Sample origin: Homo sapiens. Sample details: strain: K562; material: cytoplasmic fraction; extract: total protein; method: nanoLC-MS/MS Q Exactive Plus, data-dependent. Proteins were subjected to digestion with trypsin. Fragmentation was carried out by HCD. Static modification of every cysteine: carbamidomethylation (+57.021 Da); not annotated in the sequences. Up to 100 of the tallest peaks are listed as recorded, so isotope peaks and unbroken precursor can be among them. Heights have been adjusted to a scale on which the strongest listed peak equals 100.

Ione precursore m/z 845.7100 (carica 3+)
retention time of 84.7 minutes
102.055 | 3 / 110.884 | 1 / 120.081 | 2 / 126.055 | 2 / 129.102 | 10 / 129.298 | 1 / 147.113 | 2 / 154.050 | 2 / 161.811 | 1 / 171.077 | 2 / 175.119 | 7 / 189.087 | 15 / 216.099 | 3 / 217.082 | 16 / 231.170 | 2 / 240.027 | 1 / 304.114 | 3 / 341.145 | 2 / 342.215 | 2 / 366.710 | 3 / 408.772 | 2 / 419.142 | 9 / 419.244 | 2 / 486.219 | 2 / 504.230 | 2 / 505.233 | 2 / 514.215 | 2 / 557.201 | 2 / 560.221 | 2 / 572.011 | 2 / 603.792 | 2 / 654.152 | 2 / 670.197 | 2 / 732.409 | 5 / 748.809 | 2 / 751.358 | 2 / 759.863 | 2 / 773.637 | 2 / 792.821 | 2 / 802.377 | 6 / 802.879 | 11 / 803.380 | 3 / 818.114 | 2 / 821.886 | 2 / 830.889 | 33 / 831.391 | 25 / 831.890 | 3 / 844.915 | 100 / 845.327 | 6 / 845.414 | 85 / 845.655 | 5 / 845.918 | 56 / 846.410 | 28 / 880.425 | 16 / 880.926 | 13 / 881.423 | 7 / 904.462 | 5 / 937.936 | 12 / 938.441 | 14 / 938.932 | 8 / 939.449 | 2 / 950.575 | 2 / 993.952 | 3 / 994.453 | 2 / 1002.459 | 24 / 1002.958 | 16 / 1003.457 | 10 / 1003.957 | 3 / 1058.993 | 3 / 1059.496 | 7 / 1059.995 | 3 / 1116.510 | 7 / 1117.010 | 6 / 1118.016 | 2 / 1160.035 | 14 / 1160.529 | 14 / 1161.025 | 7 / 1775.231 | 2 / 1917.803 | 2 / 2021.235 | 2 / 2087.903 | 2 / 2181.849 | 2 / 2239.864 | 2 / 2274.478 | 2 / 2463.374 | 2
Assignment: SESDLEDVGPTAEWN[Deamidated]GDGSGSLRR
Probability correct: 0.90
Close rivals: nothing close
Calculated monoisotopic mass: 2534.1157 Da
Bonds covered: 11 of 23
From protein: Kinesin light chain 2 (KLC2, Q9H0B6)
Neutral mass: 2534.108 Da
Peak assignments:
175.119,y1+
732.409,y7+
366.710,y7++
904.462,y9+
802.377,y15++
830.889,y16++
880.425,y17++
937.936,y18++
1002.459,y19++
1058.993,y20++
1116.510,y21++
1160.035,y22++
217.082,b2+
304.114,b3+
419.142,b4+
821.886,y16-H2O++
993.952,y19-NH3++
514.215,b5-H2O+
189.087,a2+
102.055,immonium E
802.879,y15++ isotope
803.380,y15++ 2nd isotope
831.391,y16++ isotope
831.890,y16++ 2nd isotope
880.926,y17++ isotope
881.423,y17++ 2nd isotope
938.441,y18++ isotope
994.453,y19-NH3++ isotope
1002.958,y19++ isotope
1003.457,y19++ 2nd isotope
1003.957,y19++ 3rd isotope
1059.496,y20++ isotope
1059.995,y20++ 2nd isotope
1117.010,y21++ isotope
1160.529,y22++ isotope
1161.025,y22++ 2nd isotope